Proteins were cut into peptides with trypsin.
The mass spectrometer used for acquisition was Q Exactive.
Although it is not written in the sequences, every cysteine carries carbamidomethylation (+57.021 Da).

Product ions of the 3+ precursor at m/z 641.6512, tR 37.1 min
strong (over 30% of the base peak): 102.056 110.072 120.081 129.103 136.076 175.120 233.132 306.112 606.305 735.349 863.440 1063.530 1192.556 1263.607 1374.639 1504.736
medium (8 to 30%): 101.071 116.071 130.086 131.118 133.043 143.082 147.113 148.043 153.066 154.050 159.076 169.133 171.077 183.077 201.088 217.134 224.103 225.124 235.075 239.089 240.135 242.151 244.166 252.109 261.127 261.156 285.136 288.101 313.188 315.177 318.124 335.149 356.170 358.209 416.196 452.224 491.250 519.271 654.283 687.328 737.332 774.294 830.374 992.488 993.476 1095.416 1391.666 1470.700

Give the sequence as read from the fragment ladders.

Taking the precursor at m/z 641.6512 with its charge of 3+, we get a neutral mass of 1921.932 Da.

In the y series, reading runs from the C-terminus and begins at water plus a proton (19.018):
y1 175.120: +156.102 = R
y2 335.149: +160.029 = C(+57.02)
y4 519.271: +184.122 = a mass that would fit A + L/I
y5 606.305: +87.034 = S
y6 735.349: +129.044 = E
y7 863.440: +128.091 = K
y8 992.488: +129.048 = E
y9 1063.530: +71.042 = A
y10 1192.556: +129.026 = E
y11 1263.607: +71.051 = A
y12 1391.666: +128.059 = Q
y13 1504.736: +113.070 = L/I
Delta (MH+ - last y): 418.20 = a gap of unknown composition

Reading from the N-terminal end, the b series starts at a proton (1.007):
b2 159.076: +158.069 = a mass that would fit A + S, or G + T
b3 306.112: +147.036 = M(+15.99)

Given the precursor mass, the b ion at 306.112 and the y ion at 1504.736 break bonds that are 113.10 apart: L/I

Together the steps give {158.069}M[Oxidation]LLQAEAEKES{184.122}CR, with each open stretch written as its mass. Leu and Ile weigh the same, so both are written L.

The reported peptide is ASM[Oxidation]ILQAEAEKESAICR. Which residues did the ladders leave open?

158.069 Da is AS, whose residues add up to 158.069.
184.122 Da is AI, whose residues add up to 184.121.
Its calculated mass is 1921.924 Da, and the precursor gives 1921.932.

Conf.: 99%
Peaks accounted for:
175.12 y1+
335.15 y2+
519.27 y4+
606.31 y5+
735.35 y6+
863.44 y7+
992.49 y8+
1063.53 y9+
1192.56 y10+
1263.61 y11+
1391.67 y12+
1504.74 y13+
159.08 b2+
306.11 b3+
318.12 y2-NH3+
1374.64 y12-NH3+
687.33 y12-H2O++
288.10 b3-H2O+
183.08 internal AE-H2O
201.09 internal AE
233.13 internal M[Oxidation]I-CO
235.08 internal SM[Oxidation]
242.15 internal LQ
261.13 internal M[Oxidation]I
313.19 internal LQA
101.07 imm(Q)
102.06 imm(E)
133.04 imm(C(cam))